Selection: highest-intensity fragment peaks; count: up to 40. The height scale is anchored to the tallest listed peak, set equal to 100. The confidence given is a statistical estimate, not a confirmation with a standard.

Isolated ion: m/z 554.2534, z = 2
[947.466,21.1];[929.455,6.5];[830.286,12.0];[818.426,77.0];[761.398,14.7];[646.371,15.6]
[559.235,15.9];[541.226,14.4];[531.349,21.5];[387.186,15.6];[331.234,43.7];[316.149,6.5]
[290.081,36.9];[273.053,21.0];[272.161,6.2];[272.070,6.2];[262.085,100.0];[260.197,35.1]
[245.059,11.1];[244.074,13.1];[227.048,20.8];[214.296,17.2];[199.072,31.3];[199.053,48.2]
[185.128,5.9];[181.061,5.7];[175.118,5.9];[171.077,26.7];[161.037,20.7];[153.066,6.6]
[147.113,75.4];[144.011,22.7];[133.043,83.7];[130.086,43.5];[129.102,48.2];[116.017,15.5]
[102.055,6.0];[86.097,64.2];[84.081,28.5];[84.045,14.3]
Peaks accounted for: 147.113 = y1 +K, 260.197 = y2 +I, 331.234 = y3 +A, 531.349 = y5 +SI, 646.371 = y6 +D, 761.398 = y7 +D, 818.426 = y8 +G, 947.466 = y9 +E, 290.081 = b2 +C[+57.0215]E, 129.102 = y1-H2O, 130.086 = y1-NH3, 929.455 = y9-H2O, 272.070 = b2-H2O, 133.043 = a1, 262.085 = a2, 185.128 = int(IA), 272.161 = int(SIA), 316.149 = int(DSI), 387.186 = int(DSIA), 84.045 = imm E-H2O, 84.081 = imm K-NH3, 86.097 = imm L/I, 102.055 = imm E
Hits:
* C[+57.0215]EGDDSIAIK | near certain, 99%
Calculated monoisotopic mass: 1106.4914 Da
Intensity explained: 72%
Bond coverage: 8 of 9
Protein's organism: Dreissena polymorpha
Measured neutral mass: 1106.492 Da
Order taken from the database: S6-I7

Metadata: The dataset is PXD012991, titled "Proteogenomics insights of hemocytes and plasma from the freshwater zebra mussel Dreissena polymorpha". Sampled organism(s): Dreissena polymorpha. The sample was digested using trypsin. Spectrometer: Q Exactive.